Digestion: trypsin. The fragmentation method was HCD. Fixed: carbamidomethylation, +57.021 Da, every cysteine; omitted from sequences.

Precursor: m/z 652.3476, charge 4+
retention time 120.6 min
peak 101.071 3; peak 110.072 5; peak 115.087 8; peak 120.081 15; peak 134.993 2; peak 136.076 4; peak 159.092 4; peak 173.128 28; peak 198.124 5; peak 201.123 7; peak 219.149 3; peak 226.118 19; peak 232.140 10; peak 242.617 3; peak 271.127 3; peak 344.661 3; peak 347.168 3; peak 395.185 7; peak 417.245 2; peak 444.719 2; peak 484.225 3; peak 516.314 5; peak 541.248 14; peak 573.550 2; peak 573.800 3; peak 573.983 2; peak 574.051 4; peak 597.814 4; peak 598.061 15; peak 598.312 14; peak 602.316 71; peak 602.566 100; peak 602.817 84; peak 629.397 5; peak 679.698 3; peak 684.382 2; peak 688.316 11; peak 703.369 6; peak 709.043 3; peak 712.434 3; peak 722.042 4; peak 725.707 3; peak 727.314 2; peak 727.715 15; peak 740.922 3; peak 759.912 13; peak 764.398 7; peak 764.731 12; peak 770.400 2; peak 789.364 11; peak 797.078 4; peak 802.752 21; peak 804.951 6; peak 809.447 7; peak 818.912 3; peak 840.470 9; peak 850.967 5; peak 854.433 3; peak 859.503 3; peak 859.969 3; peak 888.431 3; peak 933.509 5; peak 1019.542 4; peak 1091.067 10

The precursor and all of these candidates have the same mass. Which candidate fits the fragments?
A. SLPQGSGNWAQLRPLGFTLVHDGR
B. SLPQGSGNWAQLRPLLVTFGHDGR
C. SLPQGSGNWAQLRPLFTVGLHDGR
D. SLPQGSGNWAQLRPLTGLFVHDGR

B: SLPQGSGNWAQLRPLLVTFGHDGR. Matching b and y ions: 15 for A, 24 for B, 16 for C and 15 for D.

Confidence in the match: 99%
Identified fragments: {"101.071": "immonium Q", "110.072": "immonium H", "120.081": "immonium F", "159.092": "immonium W", "173.128": "a2", "201.123": "b2", "232.140": "y2", "242.617": "y4++", "271.127": "y5++", "344.661": "y6++", "347.168": "y3", "395.185": "y7++", "444.719": "y8++", "484.225": "y4", "541.248": "y5", "597.814": "y11-NH3++", "602.316": "y22++++", "602.566": "y22++++ iso1", "602.817": "y22++++ iso2", "679.698": "y18+++", "684.382": "y12++", "688.316": "y6", "727.715": "y20+++", "740.922": "y13++", "770.400": "y21+++", "789.364": "y7", "802.752": "y22+++", "804.951": "y14++", "840.470": "y15++", "850.967": "b16-H2O++", "859.969": "b16++", "888.431": "y8", "933.509": "y16++", "1091.067": "y20++"}